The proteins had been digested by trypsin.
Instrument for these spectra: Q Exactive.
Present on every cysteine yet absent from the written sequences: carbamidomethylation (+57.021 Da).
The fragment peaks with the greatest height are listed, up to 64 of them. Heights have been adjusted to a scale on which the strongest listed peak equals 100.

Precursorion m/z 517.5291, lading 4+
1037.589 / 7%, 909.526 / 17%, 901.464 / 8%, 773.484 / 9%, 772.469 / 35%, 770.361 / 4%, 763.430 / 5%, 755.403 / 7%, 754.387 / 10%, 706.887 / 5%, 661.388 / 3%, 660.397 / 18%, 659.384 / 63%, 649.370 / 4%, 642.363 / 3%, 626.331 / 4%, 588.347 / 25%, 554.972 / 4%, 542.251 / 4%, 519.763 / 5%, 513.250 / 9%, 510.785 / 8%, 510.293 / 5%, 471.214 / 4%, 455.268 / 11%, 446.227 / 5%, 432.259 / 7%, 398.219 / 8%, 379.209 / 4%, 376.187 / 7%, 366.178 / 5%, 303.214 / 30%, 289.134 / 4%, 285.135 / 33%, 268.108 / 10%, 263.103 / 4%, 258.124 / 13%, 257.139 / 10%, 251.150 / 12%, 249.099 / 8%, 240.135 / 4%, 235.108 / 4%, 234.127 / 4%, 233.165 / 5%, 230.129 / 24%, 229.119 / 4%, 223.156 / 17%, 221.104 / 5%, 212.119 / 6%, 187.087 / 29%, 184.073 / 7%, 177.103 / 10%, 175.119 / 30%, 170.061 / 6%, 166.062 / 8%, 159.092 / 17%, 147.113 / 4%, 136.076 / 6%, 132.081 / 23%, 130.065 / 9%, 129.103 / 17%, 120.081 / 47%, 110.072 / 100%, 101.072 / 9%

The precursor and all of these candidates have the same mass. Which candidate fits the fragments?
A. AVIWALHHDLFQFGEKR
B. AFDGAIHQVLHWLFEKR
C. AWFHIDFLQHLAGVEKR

AWFHIDFLQHLAGVEKR, choice C. b and y ions matched: 3 for A, 3 for B and 16 for C.

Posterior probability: 0.99
Peaks accounted for:
101.072,Q immonium
110.072,H immonium
120.081,F immonium
159.092,W immonium
175.119,y1
223.156,internal HI-CO
229.119,internal ID
230.129,a2
235.108,internal DF-CO
251.150,internal HI
257.139,internal FH-CO
258.124,b2
263.103,internal DF
285.135,internal FH
303.214,y2
366.178,internal HID
376.187,internal IDF
379.209,internal LQH
398.219,internal FHI
432.259,y3
455.268,y8++
471.214,internal WFH
510.293,y9-H2O++
510.785,y9-NH3++
513.250,internal FHID
542.251,b4
554.972,y14+++
588.347,y5
642.363,y6-NH3
649.370,y11++
659.384,y6
706.887,y12++
763.430,y13++
770.361,b6
772.469,y7
909.526,y8
1037.589,y9